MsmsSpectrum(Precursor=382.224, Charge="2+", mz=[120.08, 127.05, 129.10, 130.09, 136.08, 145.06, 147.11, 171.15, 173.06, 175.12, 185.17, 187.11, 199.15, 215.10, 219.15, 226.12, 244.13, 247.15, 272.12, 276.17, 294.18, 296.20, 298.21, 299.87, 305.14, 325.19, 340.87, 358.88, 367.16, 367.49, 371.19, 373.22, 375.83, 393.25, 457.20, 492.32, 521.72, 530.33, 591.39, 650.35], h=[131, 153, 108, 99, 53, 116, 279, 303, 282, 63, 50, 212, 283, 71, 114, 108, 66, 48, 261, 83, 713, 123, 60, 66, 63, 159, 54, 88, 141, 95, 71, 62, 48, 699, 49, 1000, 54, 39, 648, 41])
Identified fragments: [(147.11, "y1 +K"), (294.18, "y2 +F"), (393.25, "y3 +V"), (492.32, "y4 +V"), (591.39, "y5 +V"), (296.20, "y5^2"), (173.06, "b2 +GD"), (272.12, "b3 +V"), (371.19, "b4 +V"), (129.10, "y1-H2O"), (130.09, "y1-NH3"), (276.17, "y2-H2O"), (145.06, "a2"), (244.13, "a3"), (373.22, "p-H2O^2"), (171.15, "int VV-CO"), (187.11, "int DV-CO"), (199.15, "int VV"), (215.10, "int DV"), (219.15, "int VF-CO"), (247.15, "int VF"), (298.21, "int VVV"), (120.08, "Imm-F")]
Sequences that fit:
1) GDVVVFK [high]
Modified residues: none
Chemical formula: C36H58N8O10
Calculated mass: 762.4276 Da

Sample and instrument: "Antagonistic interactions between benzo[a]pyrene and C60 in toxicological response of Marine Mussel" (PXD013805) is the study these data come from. Sample organism: Mytilus galloprovincialis. Sample conditions: material: digestive gland. Peptides were generated by digestion with trypsin. What were the spectra measured on? LTQ Orbitrap Velos.